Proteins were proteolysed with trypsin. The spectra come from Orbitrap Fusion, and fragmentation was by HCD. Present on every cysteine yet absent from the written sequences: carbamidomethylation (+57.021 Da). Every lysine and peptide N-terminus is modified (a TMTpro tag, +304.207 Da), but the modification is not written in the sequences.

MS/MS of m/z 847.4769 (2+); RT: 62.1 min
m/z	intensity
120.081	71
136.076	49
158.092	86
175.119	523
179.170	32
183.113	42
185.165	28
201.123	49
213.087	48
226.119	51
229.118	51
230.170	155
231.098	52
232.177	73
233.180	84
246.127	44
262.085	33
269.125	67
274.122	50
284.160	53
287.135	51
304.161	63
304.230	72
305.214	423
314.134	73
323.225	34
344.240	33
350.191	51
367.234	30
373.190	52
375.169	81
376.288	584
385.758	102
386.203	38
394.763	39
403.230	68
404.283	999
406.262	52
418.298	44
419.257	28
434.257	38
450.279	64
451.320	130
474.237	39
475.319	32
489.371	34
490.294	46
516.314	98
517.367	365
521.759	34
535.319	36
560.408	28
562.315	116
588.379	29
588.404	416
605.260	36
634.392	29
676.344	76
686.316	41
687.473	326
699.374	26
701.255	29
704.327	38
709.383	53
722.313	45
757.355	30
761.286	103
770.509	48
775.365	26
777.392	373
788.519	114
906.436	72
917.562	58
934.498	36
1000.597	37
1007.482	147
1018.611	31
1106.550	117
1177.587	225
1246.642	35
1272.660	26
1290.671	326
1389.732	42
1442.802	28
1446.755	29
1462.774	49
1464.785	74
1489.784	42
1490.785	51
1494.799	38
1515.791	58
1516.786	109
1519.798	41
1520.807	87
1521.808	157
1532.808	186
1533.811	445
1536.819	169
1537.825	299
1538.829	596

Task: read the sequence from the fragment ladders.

The 2+ precursor ion, m/z 847.4769, has neutral mass 1692.939 Da.

In the y series, reading runs from the C-terminus and begins at water plus a proton (19.018):
y1 175.119: +156.101 = R
y2 304.161: +129.042 = E
y3 403.230: +99.069 = V
y4 516.314: +113.084 = L/I
y5 676.344: +160.030 = C(+57.02)
y6 777.392: +101.048 = T
y7 906.436: +129.044 = E
y8 1007.482: +101.046 = T
y9 1106.550: +99.068 = V
y10 1177.587: +71.037 = A
y11 1290.671: +113.084 = L/I
Difference between MH+ and the last y ion: 403.28 = V with the terminal +304.21

b ladder from the N-terminus, baseline proton = 1.007:
b1 404.283: +403.276 = V with the terminal +304.21
b2 517.367: +113.084 = L/I
b3 588.404: +71.037 = A
b4 687.473: +99.069 = V
b5 788.519: +101.046 = T
b6 917.562: +129.043 = E
b7 1018.611: +101.049 = T

The matched peptide is VLAVTETCLVER, calculated mass 1692.940 Da. Telling L from I takes more than these masses.

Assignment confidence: 0.99
Ion assignments: 158.09 is y1-NH3; 175.12 is y1; 183.11 is int VT-H2O; 201.12 is int VT; 213.09 is int TE-H2O; 229.12 is int VE; 231.10 is int TE; 246.13 is int CL-CO; 262.09 is int TC; 274.12 is int CL; 287.14 is y2-NH3; 304.16 is y2; 305.21 is cleaved tag; 373.19 is int CLV; 375.17 is int TCL; 376.29 is a1; 386.20 is y3-NH3; 403.23 is y3; 404.28 is b1; 474.24 is int TCLV; 489.37 is a2; 516.31 is y4; 517.37 is b2; 560.41 is a3; 588.40 is b3; 676.34 is y5; 687.47 is b4; 770.51 is b5-H2O; 777.39 is y6; 788.52 is b5; 906.44 is y7; 917.56 is b6; 1000.60 is b7-H2O; 1007.48 is y8; 1018.61 is b7; 1106.55 is y9; 1177.59 is y10; 1272.66 is y11-H2O; 1290.67 is y11